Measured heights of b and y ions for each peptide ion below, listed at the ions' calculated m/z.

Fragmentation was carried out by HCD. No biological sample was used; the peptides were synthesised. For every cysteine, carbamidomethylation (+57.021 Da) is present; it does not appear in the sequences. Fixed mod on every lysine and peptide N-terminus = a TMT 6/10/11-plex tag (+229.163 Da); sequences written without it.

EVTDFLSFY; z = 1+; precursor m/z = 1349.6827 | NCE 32
[329.150, 100] y(2)
[359.213, 2200] b(1)
[458.281, 2000] b(2)
[559.329, 1000] b(3)
[674.356, 10000] b(4)
[821.424, 6401] b(5)
[934.508, 4800] b(6)
[1021.540, 2800] b(7)
[1168.609, 700] b(8)

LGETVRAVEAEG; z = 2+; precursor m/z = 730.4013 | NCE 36
[205.082, 900] y(2)
[276.119, 1200] y(3)
[343.254, 7202] b(1)
[400.276, 2000] b(2)
[405.162, 600] y(4)
[443.271, 4199] b(6)^2
[478.790, 1100] b(7)^2
[528.324, 1200] b(8)^2
[529.318, 4399] b(3)
[592.845, 10000] b(9)^2
[628.364, 3401] b(10)^2
[630.366, 4500] b(4)
[692.885, 6699] b(11)^2
[729.434, 3201] b(5)
[830.437, 1100] y(8)
[931.484, 2200] y(9)
[1060.527, 1000] y(10)
[1117.548, 6499] y(11)

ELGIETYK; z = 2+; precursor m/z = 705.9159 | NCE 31
[359.213, 10000] b(1)
[376.276, 6201] y(1)
[472.297, 7202] b(2)
[529.318, 5298] b(3)
[539.339, 2700] y(2)
[640.387, 6401] y(3)
[642.402, 5801] b(4)
[769.429, 8101] y(4)
[771.445, 6099] b(5)
[872.493, 3000] b(6)
[882.513, 2600] y(5)
[939.535, 8701] y(6)
[1035.556, 2000] b(7)
[1052.619, 8198] y(7)

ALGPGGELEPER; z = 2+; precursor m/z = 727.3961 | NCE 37
[175.119, 6699] y(1)
[301.207, 9502] b(1)
[304.162, 200] y(2)
[401.214, 10000] y(3)
[414.291, 5601] b(2)
[471.313, 4500] b(3)
[492.243, 300] y(9)^2
[520.754, 100] y(10)^2
[530.257, 700] y(4)
[568.366, 100] b(4)
[625.387, 900] b(5)
[643.341, 2900] y(5)
[682.409, 1500] b(6)
[772.384, 300] y(6)
[811.451, 6099] b(7)
[829.405, 700] y(7)
[886.427, 900] y(8)
[924.535, 2600] b(8)
[983.479, 3701] y(9)
[1040.501, 6401] y(10)
[1053.578, 4900] b(9)
[1153.585, 4299] y(11)
[1279.673, 1400] b(11)

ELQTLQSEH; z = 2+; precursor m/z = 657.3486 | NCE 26
[156.077, 10000] y(1)
[285.119, 1300] y(2)
[372.151, 2200] y(3)
[472.297, 700] b(2)
[600.355, 800] b(3)
[701.403, 2500] b(4)
[814.487, 3799] b(5)
[942.546, 4900] b(6)
[1029.578, 2900] b(7)
[1158.620, 9102] b(8)